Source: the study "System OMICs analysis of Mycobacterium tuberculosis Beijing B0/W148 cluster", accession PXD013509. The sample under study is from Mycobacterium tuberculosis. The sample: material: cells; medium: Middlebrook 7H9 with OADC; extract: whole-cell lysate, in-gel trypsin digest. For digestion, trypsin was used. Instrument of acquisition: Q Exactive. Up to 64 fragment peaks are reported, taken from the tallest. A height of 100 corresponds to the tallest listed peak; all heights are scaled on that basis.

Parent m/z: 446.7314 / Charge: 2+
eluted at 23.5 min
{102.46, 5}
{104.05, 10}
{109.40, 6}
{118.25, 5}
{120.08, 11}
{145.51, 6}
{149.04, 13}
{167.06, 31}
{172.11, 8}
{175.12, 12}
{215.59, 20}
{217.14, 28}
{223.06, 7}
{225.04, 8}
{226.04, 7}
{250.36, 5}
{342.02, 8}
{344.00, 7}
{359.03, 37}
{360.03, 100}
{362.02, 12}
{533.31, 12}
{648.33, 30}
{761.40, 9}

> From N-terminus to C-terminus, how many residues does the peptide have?
Residue count: 8.

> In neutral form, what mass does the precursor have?
891.448 Da, the result of (m/z minus 1.00728) times 2.

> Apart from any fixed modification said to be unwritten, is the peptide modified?
Negative.

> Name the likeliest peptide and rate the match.
MIDGTSLR - 0.99

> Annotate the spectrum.
- 175.12: y1 +R
- 533.31: y5
- 648.33: y6 +D
- 761.40: y7 +I
- 217.14: a2
- 104.05: immonium M

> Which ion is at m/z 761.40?
m/z 761.40 is assigned as y7, that is, the last 7 residues (IDGTSLR), charge 1+.

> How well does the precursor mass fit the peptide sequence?
Against the calculated m/z of 446.7315, the error is -0.2 ppm.